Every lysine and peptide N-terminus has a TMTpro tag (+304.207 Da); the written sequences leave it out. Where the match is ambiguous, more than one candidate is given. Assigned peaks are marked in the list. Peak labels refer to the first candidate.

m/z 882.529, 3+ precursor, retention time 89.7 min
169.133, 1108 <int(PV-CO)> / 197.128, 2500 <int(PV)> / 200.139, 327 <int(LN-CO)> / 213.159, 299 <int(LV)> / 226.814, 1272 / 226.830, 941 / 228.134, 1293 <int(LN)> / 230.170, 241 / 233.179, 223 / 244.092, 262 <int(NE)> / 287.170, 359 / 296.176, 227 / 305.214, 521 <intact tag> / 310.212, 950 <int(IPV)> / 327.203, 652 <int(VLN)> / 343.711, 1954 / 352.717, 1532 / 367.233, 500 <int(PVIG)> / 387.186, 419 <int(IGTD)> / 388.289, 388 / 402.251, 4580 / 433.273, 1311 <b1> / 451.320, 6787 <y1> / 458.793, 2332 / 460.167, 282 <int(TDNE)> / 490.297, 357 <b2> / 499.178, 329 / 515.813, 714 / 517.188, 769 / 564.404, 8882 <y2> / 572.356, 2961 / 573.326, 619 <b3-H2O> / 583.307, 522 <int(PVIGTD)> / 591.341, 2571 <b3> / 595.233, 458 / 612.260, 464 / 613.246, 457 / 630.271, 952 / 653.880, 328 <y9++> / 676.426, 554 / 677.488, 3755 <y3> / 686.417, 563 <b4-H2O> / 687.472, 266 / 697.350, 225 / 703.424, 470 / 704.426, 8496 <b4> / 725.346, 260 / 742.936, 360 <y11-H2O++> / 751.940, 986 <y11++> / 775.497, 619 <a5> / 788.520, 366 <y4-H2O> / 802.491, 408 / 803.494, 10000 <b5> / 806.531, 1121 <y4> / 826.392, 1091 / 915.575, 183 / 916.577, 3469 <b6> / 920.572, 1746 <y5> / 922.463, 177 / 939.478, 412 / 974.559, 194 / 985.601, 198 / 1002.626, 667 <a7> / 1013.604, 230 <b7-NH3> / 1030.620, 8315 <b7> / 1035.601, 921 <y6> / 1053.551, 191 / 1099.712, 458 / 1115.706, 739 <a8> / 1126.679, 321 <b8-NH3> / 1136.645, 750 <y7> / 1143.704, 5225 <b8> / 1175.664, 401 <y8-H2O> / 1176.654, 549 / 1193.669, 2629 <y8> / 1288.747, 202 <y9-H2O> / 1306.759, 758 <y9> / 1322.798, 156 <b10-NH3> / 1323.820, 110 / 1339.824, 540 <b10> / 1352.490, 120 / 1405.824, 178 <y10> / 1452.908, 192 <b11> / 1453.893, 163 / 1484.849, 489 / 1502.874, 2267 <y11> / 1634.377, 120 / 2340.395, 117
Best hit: QGTLVLNIPVIGTDNEILK, 0.99
Modifications: only the fixed ones
Elemental formula: C107[13C]14H207N25[15N]4O35
Monoisotopic mass: 2644.5660 Da
Matched intensity: 76%
Bonds covered: 18 of 18
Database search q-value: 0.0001
Protein's organism: Bdellovibrio bacteriovorus
Neutral mass: 2644.565 Da

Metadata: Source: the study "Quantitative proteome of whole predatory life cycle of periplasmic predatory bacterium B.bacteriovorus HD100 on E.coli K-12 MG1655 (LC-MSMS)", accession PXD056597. The sample was sourced from Bdellovibrio bacteriovorus HD100. Sample conditions: strain: HD100 and K-12 MG1655; material: cell pellet; genotype: wild type; medium: Ca/HEPES buffer. Cleaved with trypsin. Tandem mass spectra were obtained on Orbitrap Fusion Lumos.